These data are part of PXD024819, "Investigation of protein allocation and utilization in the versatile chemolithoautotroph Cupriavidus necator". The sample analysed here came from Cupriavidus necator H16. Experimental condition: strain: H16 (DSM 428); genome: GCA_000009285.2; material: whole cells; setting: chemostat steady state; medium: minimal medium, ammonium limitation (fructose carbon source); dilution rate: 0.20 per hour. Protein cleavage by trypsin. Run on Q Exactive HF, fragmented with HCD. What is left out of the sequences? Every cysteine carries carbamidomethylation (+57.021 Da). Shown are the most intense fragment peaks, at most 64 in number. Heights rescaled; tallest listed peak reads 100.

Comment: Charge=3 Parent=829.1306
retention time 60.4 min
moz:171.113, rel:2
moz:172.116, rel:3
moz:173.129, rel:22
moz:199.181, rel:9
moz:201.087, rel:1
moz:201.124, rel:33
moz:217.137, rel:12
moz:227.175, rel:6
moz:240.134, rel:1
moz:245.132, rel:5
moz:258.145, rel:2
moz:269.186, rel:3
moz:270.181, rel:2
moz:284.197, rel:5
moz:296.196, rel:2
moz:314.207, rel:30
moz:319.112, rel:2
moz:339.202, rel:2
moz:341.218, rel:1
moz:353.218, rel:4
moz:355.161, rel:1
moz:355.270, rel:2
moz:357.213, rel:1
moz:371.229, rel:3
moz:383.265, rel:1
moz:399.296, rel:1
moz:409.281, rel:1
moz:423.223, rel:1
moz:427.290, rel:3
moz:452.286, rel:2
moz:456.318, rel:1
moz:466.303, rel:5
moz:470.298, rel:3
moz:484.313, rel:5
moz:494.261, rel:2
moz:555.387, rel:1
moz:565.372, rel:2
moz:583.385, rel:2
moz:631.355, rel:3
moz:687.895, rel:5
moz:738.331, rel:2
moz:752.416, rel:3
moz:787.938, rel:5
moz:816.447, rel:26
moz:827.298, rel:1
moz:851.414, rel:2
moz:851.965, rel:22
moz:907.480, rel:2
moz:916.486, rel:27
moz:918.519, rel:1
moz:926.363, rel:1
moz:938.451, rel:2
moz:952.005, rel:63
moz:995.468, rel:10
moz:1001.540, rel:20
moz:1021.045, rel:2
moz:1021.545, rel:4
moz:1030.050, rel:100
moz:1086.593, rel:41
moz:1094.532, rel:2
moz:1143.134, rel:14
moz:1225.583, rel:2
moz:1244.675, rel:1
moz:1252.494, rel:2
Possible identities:
#1 SIIIGVAEAGAEISTRPFQLVTGR [0.99]
Modified residues: none | Calculated mass: 2484.3700 Da | Intensity explained: 87% | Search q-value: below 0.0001 | Source protein: S-(hydroxymethyl)glutathione dehydrogenase (adhC, Q0K1Y8) | Protein positions: 283-306 | Taxon: Cupriavidus necator | Measured neutral mass: 2484.370 Da | Order taken from the database: S1-I2, S14-R24
Peak assignments:
m/z 1030.050: y20(2+)
m/z 952.005: y18(2+)
m/z 1086.593: y21(2+)
m/z 201.124: b2
m/z 314.207: b3
m/z 916.486: y17(2+)
m/z 816.447: y15(2+)
m/z 173.129: a2
m/z 851.965: y16(2+)
m/z 1001.540: y19(2+)
m/z 1143.134: y22(2+)
m/z 199.181: int. II-CO
m/z 227.175: int. II
m/z 687.895: y12(2+)
m/z 787.938: y14(2+)
m/z 284.197: int. IIG
m/z 466.303: b5-H2O
m/z 484.313: b5
m/z 1021.545: y20-NH3(2+)
m/z 371.229: int. LVTG
m/z 631.355: y11(2+)
m/z 752.416: y13(2+)
m/z 427.290: b4
m/z 296.196: b3-H2O
m/z 907.480: y17-H2O(2+)
m/z 565.372: b6-H2O
m/z 583.385: b6
m/z 1021.045: y20-H2O(2+)
m/z 171.113: int. IG
m/z 270.181: int. IGV
m/z 258.145: int. VTG
m/z 383.265: int. IIGV
m/z 409.281: b4-H2O
m/z 1244.675: y11-NH3
m/z 201.087: int. AE
m/z 240.134: int. VTG-H2O
m/z 555.387: a6
m/z 399.296: a4
m/z 456.318: a5
m/z 341.218: int. QLV